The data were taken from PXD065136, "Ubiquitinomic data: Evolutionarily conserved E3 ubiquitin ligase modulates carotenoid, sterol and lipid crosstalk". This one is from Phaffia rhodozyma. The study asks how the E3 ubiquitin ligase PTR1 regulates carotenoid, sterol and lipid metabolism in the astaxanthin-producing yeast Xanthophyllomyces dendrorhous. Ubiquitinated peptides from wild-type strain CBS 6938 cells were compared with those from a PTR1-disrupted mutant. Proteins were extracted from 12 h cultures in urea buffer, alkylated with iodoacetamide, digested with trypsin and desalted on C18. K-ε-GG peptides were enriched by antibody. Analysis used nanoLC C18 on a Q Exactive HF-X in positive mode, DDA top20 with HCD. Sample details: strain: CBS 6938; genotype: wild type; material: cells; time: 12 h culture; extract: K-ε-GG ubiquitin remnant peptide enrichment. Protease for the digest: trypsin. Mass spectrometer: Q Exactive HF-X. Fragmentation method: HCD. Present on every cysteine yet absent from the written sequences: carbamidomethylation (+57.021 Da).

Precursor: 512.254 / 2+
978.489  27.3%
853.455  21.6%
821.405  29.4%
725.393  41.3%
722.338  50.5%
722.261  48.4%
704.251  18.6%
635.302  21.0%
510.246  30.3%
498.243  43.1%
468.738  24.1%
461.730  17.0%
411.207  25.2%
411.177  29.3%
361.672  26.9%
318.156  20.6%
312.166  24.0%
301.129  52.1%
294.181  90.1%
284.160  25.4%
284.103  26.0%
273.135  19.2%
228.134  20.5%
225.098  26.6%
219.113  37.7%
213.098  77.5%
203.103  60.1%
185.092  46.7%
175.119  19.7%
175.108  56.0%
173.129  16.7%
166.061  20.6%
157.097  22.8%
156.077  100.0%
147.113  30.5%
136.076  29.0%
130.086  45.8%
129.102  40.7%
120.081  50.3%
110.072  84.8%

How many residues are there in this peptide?
9 residues.

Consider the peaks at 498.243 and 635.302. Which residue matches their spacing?
The gap comes to 137.059. The residue that fits is histidine (H), residue mass 137.059.

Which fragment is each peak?
156.077 y1 +H, 213.098 y2 +G, 312.166 y3 +V, 498.243 y4 +W, 635.302 y5 +H, 318.156 y5++, 722.338 y6 +S, 361.672 y6++, 821.405 y7 +V, 411.207 y7++, 461.730 y8++ +T, 203.103 b2 +TT, 185.092 b2-H2O, 284.160 b3-H2O, 175.108 a2, 129.102 internal VG-CO, 157.097 internal VG, 225.098 internal SH, 411.177 internal SHW, 510.246 internal VSHW, 110.072 immonium H

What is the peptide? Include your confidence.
{"TTVSHWVGH": 0.99}

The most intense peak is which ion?
At m/z 156.077 the ion is y1, which denotes the last residue (H), charge 1+.

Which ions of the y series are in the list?
y1, y2, y3, y4, y5, y6, y7 and y8.

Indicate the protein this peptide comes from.
UDP-glucuronate decarboxylase (A0A0F7SHV6), residues 127 to 135.

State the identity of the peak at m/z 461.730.
At m/z 461.730 the ion is y8++, which denotes the last 8 residues (TVSHWVGH), charge 2+.